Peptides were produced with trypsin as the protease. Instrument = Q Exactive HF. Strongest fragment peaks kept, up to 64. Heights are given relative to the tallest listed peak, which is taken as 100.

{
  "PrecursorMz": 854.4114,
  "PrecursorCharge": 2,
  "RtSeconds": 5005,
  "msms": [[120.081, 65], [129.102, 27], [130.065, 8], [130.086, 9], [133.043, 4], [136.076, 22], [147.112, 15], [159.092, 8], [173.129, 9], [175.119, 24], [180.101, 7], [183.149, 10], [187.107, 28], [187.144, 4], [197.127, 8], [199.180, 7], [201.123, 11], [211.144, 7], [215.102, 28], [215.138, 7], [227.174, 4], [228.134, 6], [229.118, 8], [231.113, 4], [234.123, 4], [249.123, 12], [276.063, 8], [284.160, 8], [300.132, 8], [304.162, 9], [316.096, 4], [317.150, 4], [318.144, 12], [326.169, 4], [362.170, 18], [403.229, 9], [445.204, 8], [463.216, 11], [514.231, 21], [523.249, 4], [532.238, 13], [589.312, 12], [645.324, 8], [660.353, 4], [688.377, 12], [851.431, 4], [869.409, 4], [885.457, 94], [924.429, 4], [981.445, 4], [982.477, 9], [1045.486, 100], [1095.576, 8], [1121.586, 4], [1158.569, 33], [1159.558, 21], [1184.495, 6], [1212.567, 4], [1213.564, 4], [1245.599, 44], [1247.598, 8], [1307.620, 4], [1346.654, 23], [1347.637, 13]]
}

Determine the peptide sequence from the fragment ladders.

Precursor m/z = 854.4114, charge = 2+, neutral mass = 1706.808 Da.

y-ion series, C-terminus onward, starting at 19.018 (water plus a proton):
y1 175.119: +156.101 = R
y2 304.162: +129.043 = E
y3 403.229: +99.067 = V
y4 589.312: +186.083 = W
y5 660.353: +71.041 = A
y7 885.457: +225.104 = perhaps P + Q (order unknown)
y8 1045.486: +160.029 = C(+57.02)
y9 1158.569: +113.083 = L/I
y10 1245.599: +87.030 = S
y11 1346.654: +101.055 = T
How far from the last y ion to MH+? 361.16 = an unread stretch

Reading from the N-terminal end, the b series starts at a proton (1.007):
b2 215.102: +214.095 = perhaps D + V (order unknown)
b3 362.170: +147.068 = F
b4 463.216: +101.046 = T

Together the steps give [214.095 Da]FTSLC[Carbamidomethyl][225.104 Da]AWVER, with each open stretch written as its mass. I and L are not distinguished.

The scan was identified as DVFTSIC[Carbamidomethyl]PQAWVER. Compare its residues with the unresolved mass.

- DV: calculated 214.095, observed 214.095
- PQ: calculated 225.111, observed 225.104
Total: 1706.809 Da calculated, 1706.808 Da from the precursor.

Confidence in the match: confident, 99%
Fragment assignments:
| m/z | ion |
|---|---|
| 175.119 | y1 |
| 304.162 | y2 |
| 403.229 | y3 |
| 589.312 | y4 |
| 660.353 | y5 |
| 885.457 | y7 |
| 1045.486 | y8 |
| 523.249 | y8^2+ |
| 1158.569 | y9 |
| 1245.599 | y10 |
| 1346.654 | y11 |
| 215.102 | b2 |
| 362.170 | b3 |
| 463.216 | b4 |
| 445.204 | b4-H2O |
| 532.238 | b5-H2O |
| 645.324 | b6-H2O |
| 187.107 | a2 |
| 173.129 | internal-SI-CO |
| 201.123 | internal-SI |
| 229.118 | internal-VE |
| 231.113 | internal-FT-H2O |
| 249.123 | internal-FT |
| 120.081 | imm F |
| 133.043 | imm C(cam) |
| 159.092 | imm W |